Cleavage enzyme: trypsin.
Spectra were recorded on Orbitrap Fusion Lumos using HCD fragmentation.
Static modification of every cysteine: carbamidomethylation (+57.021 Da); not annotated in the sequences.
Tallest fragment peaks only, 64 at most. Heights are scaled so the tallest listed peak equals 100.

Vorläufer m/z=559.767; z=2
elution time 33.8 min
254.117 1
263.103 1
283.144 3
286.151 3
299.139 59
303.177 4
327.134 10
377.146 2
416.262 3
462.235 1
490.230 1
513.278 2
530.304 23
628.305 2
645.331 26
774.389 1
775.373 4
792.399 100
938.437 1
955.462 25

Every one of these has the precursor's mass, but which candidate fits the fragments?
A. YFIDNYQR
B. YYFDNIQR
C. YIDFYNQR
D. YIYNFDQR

Which one? B, YYFDNIQR.

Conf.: 0.99
Peak labels: 792.399 y6, 299.139 a2, 645.331 y5, 955.462 y7, 530.304 y4, 327.134 b2, 303.177 y2, 775.373 y6-17, 286.151 y2-17, 416.262 y3, 377.146 FDN internal, 513.278 y4-17, 628.305 y5-17, 938.437 y7-17, 263.103 FD internal, 490.230 FDNI internal, 774.389 y6-18